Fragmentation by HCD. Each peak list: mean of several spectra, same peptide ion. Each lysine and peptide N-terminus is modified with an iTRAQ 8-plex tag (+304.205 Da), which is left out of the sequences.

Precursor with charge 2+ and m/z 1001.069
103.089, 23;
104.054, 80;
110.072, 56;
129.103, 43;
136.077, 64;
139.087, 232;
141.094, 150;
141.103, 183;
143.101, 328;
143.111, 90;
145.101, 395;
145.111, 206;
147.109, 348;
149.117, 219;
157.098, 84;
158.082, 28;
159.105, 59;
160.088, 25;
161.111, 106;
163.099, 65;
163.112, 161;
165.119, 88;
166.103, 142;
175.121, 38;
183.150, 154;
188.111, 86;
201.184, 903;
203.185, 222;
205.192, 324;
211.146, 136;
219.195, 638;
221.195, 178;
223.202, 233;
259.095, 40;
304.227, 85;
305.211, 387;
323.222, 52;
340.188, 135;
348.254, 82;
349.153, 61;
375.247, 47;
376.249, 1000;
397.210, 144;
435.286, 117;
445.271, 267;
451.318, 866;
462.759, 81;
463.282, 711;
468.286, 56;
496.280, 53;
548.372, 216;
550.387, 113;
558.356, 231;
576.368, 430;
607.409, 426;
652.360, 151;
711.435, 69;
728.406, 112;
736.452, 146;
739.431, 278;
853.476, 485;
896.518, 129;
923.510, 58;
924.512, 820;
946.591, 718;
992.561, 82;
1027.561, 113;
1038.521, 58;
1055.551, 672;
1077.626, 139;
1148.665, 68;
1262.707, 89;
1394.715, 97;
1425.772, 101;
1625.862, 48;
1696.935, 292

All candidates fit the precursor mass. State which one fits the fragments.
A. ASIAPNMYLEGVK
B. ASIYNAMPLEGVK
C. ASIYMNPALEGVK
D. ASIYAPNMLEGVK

Option B, ASIYNAMPLEGVK. Match counts for b and y ions: 10 for A, 16 for B, 12 for C and 12 for D.

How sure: 99%
Peaks accounted for:
immonium M: 104.054
int(GV-CO): 129.103
immonium Y: 136.077
int(GV): 157.098
int(PL-CO): 183.150
int(PL): 211.146
cleaved tag: 305.211
int(PLE): 340.188
a1: 348.254
int(YNA): 349.153
b1: 376.249
int(PLEG): 397.210
a2: 435.286
b2-H2O: 445.271
y1: 451.318
b2: 463.282
int(PLEGV): 496.280
a3: 548.372
y2: 550.387
b3-H2O: 558.356
b3: 576.368
y3: 607.409
a4: 711.435
y4: 736.452
b4: 739.431
b5: 853.476
a6: 896.518
b6: 924.512
y6: 946.591
parent-NH3++: 992.561
a7: 1027.561
b7-NH3: 1038.521
b7: 1055.551
y7: 1077.626
y8: 1148.665
y9: 1262.707
y10: 1425.772